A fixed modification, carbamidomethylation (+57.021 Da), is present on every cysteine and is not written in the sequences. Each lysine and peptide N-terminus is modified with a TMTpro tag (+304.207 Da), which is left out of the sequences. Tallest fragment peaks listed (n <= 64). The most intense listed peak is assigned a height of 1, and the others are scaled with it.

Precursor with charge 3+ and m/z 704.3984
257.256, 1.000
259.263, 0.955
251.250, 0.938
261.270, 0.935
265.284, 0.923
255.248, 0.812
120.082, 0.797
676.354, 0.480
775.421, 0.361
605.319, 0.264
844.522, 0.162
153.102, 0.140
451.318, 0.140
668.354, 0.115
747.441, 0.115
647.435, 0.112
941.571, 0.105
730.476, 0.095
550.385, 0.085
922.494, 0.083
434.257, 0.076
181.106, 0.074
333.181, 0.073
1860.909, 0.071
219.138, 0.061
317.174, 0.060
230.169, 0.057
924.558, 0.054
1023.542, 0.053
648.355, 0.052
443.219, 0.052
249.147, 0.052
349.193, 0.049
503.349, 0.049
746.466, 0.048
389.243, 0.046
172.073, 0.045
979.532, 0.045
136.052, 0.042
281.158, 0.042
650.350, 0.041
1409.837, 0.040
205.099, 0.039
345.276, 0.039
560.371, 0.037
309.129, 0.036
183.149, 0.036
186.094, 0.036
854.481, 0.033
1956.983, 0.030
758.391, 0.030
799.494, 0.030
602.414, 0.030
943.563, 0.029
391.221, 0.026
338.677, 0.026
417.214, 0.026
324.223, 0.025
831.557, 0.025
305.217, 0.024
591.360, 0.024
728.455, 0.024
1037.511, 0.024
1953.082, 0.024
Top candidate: EGNAVFTFPNT[Dehydrated]PVK
Estimated confidence: very likely
Molecular formula: C86[13C]14H153N19[15N]4O26
Explained intensity: 28%
Cleavages seen: 12 of 13
Precursor neutral mass: 2110.173 Da
Peak assignments: imm F at 120.082; b4 at 676.354; b5 at 775.421; b3 at 605.319; y5 at 844.522; y1 at 451.318; y3 at 647.435; y6 at 941.571; y4 at 730.476; y2 at 550.385; b6 at 922.494; b1 at 434.257; y6-NH3 at 924.558; b7 at 1023.542; b5-NH3 at 758.391; y3^2 at 324.223

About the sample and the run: Biological source: Cricetulus griseus. Sample details: run type: fraction series; strain: CHO-K1 GS; material: cells; extract: tryptic peptides, high pH reversed-phase fraction; fraction: fraction 4. Protein cleavage by trypsin. Acquired on timsTOF Pro.